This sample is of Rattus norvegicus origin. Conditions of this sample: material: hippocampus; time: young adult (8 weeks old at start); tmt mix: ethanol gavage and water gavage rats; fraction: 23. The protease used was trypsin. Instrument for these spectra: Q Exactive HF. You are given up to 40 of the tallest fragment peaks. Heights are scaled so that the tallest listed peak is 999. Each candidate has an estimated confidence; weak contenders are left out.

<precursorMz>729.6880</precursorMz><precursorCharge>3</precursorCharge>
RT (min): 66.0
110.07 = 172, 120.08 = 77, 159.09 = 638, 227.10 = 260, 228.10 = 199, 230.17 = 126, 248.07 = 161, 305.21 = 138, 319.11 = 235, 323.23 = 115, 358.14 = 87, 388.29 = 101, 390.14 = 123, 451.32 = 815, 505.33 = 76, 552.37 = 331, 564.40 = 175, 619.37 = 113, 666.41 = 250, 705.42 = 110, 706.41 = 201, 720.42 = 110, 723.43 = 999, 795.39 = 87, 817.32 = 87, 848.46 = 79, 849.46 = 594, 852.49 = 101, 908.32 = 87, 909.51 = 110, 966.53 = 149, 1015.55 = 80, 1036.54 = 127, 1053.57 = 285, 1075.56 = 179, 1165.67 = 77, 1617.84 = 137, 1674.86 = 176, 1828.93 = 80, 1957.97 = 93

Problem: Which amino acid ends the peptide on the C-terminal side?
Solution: Lysine (K)

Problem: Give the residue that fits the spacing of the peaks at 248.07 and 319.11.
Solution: With a residue mass of 71.04, alanine (A) matches the gap of 71.04.

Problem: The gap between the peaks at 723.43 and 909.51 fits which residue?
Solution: Subtraction gives 186.08, which matches the residue mass of tryptophan (W) (186.08).

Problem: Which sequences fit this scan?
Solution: SC(+57.02)AAAGTEC(+57.02)LISGWGNTK(+304.21) (99%)

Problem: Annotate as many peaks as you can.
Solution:
imm W: 159.09
b2: 248.07
whole tag: 305.21
b3: 319.11
b4: 390.14
y1: 451.32
y2: 552.37
y3: 666.41
y4-H2O: 705.42
y4-NH3: 706.41
y4: 723.43
b9: 908.32
y5: 909.51
y6: 966.53
y7-NH3: 1036.54
y7: 1053.57